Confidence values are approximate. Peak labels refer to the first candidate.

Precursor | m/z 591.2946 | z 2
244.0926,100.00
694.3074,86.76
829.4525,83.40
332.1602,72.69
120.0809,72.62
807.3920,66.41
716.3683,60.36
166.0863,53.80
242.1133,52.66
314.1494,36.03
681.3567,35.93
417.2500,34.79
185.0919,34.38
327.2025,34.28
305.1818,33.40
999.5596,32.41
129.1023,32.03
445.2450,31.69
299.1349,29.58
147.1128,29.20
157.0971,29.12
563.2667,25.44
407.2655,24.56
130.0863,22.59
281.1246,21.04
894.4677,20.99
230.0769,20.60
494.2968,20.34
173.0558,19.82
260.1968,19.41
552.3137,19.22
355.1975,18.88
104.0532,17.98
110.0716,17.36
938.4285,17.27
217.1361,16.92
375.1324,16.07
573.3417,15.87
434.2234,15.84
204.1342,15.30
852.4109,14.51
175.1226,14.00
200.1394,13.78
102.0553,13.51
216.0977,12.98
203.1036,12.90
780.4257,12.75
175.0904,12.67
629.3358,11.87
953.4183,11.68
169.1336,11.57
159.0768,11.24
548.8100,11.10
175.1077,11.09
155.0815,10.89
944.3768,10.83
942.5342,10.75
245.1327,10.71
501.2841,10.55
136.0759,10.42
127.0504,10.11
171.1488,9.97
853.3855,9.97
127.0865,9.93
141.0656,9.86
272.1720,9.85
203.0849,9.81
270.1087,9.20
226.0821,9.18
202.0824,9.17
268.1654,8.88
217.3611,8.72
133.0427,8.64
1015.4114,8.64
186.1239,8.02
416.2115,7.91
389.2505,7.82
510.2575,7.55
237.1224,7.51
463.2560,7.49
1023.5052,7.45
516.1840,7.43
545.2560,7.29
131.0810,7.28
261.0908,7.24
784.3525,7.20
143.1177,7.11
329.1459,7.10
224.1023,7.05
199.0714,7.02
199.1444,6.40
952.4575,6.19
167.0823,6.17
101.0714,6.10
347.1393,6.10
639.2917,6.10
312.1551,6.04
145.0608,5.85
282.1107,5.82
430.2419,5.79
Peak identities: 389.2505 y3 +TLR, 552.3137 y4 +Y, 681.3567 y5 +E, 780.4257 y6 +V, 894.4677 y7 +N, 1023.5052 y8 +E, 159.0768 b2 +AS, 141.0656 b2-H2O, 270.1087 b3-H2O, 131.0810 a2, 102.0553 immonium E, 136.0759 immonium Y
What it could be:
  ASENVEYTLR | good
Elemental formula: C50H80N14O19; Monoisotopic mass: 1180.5724 Da; Precursor mass error: +1.9 ppm; Explained intensity: 8%; Bonds covered: 6 of 9; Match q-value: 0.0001; From protein: Proton myo-inositol cotransporter (SLC2A13, Q96QE2)
Likely co-fragmented peptide: GDAMIMEETGK [z=2] - 147.1128 y1, 173.0558 b2, 204.1342 y2, 244.0926 b3, 305.1818 y3, 375.1324 b4, 434.2234 y4, 563.2667 y5, 694.3074 y6, 807.3920 y7, 938.4285 y8

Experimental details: The sample was sourced from Homo sapiens. Conditions of this sample: material: brain tissue; clinical group: idiopathic Parkinson's disease. Proteins were proteolysed with trypsin. Tandem mass spectra were obtained on Q Exactive HF by means of HCD fragmentation.